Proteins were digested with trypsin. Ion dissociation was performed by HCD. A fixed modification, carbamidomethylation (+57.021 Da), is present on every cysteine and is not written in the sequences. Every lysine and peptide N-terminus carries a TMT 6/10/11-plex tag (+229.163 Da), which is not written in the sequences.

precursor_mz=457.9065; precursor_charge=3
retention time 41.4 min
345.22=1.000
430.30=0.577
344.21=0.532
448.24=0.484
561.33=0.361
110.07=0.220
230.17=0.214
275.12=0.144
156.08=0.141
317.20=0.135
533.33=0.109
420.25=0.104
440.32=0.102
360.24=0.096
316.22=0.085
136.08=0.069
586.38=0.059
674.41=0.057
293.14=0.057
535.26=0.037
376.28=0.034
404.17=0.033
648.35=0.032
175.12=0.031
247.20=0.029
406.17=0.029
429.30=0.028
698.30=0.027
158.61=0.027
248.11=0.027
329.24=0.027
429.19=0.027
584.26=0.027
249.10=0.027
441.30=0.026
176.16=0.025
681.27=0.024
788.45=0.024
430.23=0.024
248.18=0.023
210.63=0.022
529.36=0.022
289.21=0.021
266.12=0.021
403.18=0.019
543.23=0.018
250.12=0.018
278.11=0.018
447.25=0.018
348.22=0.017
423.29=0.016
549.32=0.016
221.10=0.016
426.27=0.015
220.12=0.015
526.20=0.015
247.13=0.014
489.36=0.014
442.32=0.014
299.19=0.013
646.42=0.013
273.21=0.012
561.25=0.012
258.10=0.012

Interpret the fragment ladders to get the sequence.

With a charge of 3+, the precursor at m/z 457.9065 amounts to 1370.698 Da as a neutral molecule.

y ladder as read from the C-terminus, with water plus a proton (19.018) as the base:
y1 156.08: +137.06 = H
y2 293.14: +137.06 = H
y4 584.26: +291.12 = a gap consistent with Q + Y
y5 698.30: +114.04 = N
Going from the last y ion to the whole peptide (MH+): 673.40 = residues not identified by this step

b ladder, starting at 1.007 for a proton, read from the N-terminus:
b1 317.20: +316.19 = S with the terminal +229.16
b2 448.24: +131.04 = M
b3 561.33: +113.09 = L/I
b4 674.41: +113.08 = L/I
b5 788.45: +114.04 = N

The steps fix SMLLN{291.12}HH, where a mass stands for residues that they leave open. L stands for leucine or isoleucine, which have the same mass.

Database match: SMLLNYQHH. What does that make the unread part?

YQ weighs 291.122, for the gap of 291.12.
Calculated mass 1370.697 Da; observed 1370.698 Da.

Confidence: almost certain
What each peak is: 156.08: y1, 293.14: y2, 584.26: y4, 698.30: y5, 317.20: b1, 448.24: b2, 561.33: b3, 674.41: b4, 788.45: b5, 275.12: y2-H2O, 403.18: y3-H2O, 404.17: y3-NH3, 681.27: y5-NH3, 430.23: b2-H2O, 289.21: a1, 420.25: a2, 533.33: a3, 646.42: a4, 406.17: NYQ internal, 429.19: YQH internal, 543.23: NYQH internal, 110.07: H immonium, 136.08: Y immonium, 230.17: tag ion